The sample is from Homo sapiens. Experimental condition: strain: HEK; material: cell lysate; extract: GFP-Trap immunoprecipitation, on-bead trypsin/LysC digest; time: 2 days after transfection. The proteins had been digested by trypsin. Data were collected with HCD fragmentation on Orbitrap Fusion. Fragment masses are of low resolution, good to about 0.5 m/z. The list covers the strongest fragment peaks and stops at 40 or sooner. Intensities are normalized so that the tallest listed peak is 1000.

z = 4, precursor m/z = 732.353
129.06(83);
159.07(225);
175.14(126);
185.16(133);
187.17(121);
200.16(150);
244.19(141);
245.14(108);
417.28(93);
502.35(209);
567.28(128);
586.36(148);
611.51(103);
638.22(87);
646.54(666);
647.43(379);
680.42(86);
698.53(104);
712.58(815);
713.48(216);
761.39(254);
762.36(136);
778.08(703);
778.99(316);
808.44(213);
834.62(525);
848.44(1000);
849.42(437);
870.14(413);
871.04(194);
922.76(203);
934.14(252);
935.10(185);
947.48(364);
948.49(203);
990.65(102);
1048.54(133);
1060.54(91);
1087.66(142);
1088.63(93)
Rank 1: TDHSTTIDHNVAMMLAQLVSDGSPMVR
Assignment confidence: 0.99
Elemental formula: C121H200N36O42S3; Calculated monoisotopic mass: 2925.3783 Da; Share of listed intensity explained: 63%; Cleavages seen: 12 of 26; Protein match: Regulatory-associated protein of mTOR (RPTOR, Q8N122); Taxon: Homo sapiens; Precursor neutral mass: 2925.383 Da; Residues the ladder does not order: T1-V11, A12-M13, G22-S23, P24-V26
Fragment annotation:
129.06(83) [n/a];
159.07(225) [n/a];
175.14(126) [y1];
185.16(133) [n/a];
187.17(121) [n/a];
200.16(150) [n/a];
244.19(141) [n/a];
245.14(108) [n/a];
417.28(93) [n/a];
502.35(209) [y4];
567.28(128) [n/a];
586.36(148) [n/a];
611.51(103) [b11(2+)];
638.22(87) [n/a];
646.54(666) [y6];
647.43(379) [n/a];
680.42(86) [n/a];
698.53(104) [n/a];
712.58(815) [b13(2+)];
713.48(216) [n/a];
761.39(254) [y7];
762.36(136) [y7 13C];
778.08(703) [b14(2+)];
778.99(316) [n/a];
808.44(213) [n/a];
834.62(525) [b15(2+)];
848.44(1000) [y8];
849.42(437) [y8 13C];
870.14(413) [b16(2+)];
871.04(194) [n/a];
922.76(203) [n/a];
934.14(252) [b17(2+)];
935.10(185) [n/a];
947.48(364) [y9];
948.49(203) [y9 13C];
990.65(102) [b18(2+)];
1048.54(133) [n/a];
1060.54(91) [y10];
1087.66(142) [n/a];
1088.63(93) [n/a]